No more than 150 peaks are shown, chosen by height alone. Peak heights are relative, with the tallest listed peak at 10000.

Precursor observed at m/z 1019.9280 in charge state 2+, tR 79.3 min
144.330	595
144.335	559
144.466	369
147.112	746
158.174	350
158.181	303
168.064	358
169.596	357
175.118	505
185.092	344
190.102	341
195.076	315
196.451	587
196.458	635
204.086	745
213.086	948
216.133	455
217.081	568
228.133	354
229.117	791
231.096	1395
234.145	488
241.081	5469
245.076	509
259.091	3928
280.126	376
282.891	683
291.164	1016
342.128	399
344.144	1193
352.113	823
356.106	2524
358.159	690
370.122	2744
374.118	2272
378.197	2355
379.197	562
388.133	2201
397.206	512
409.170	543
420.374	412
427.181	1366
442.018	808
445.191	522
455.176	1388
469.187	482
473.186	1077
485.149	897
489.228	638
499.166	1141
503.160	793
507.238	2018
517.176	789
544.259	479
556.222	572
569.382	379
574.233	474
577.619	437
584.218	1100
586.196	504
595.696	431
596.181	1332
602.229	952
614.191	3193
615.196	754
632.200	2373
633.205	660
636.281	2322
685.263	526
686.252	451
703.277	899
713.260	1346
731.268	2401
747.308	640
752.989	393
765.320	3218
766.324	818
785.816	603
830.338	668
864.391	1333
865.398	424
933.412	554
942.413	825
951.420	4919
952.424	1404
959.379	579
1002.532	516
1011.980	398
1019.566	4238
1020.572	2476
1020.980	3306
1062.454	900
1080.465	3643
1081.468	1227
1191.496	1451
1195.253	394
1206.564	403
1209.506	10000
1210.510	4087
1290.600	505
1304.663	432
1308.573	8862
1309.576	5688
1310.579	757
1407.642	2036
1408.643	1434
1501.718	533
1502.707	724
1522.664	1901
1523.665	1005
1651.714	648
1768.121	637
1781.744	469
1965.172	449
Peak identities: 147.112 y1, 234.145 y2, 291.164 y3, 378.197 y4, 507.238 y5, 636.281 y6, 765.320 y7, 864.391 y8, 951.420 y9, 1080.465 y10, 1209.506 y11, 1308.573 y12, 1407.642 y13, 1522.664 y14, 1651.714 y15, 259.091 b2, 388.133 b3, 517.176 b4, 632.200 b5, 731.268 b6, 830.338 b7, 959.379 b8, 216.133 y2-H2O, 489.228 y5-H2O, 747.308 y7-H2O, 933.412 y9-H2O, 1062.454 y10-H2O, 1191.496 y11-H2O, 241.081 b2-H2O, 370.122 b3-H2O, 499.166 b4-H2O, 614.191 b5-H2O, 713.260 b6-H2O, 231.096 a2, 703.277 a6, 217.081 internal ES, 229.117 internal VE, 245.076 internal ED, 344.144 internal EDV, 356.106 internal EED-H2O, 358.159 internal VEE, 374.118 internal EED, 445.191 internal VEES, 473.186 internal EEDV, 503.160 internal EEED, 379.197 y4 M+1, 615.196 b5-H2O M+1, 633.205 b5 M+1, 766.324 y7 M+1, 865.398 y8 M+1, 952.424 y9 M+1, 1081.468 y10 M+1, 1210.510 y11 M+1, 1309.576 y12 M+1, 1310.579 y12 M+2, 1408.643 y13 M+1, 1523.665 y14 M+1
Best candidate: EEEEDVVEESVEEESGSK 0.99
Molecular formula: C81H127N19O42 | Theoretical neutral mass: 2037.8386 Da | Precursor mass error: +1.4 ppm | Backbone bonds with an ion: 16 of 17 | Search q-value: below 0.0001 | Protein match: Epithelial splicing regulatory protein 1 (ESRP1, A0A671UHN3) | Protein's organism: Sparus aurata | Neutral mass: 2037.841 Da | Residues whose order the peaks leave open: none

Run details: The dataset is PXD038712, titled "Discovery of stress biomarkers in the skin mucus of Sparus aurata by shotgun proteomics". Sample: Sparus aurata. Conditions of this sample: material: skin mucus; treatment: hypoxia. The peptides result from digestion with trypsin. Instrument used: Q Exactive.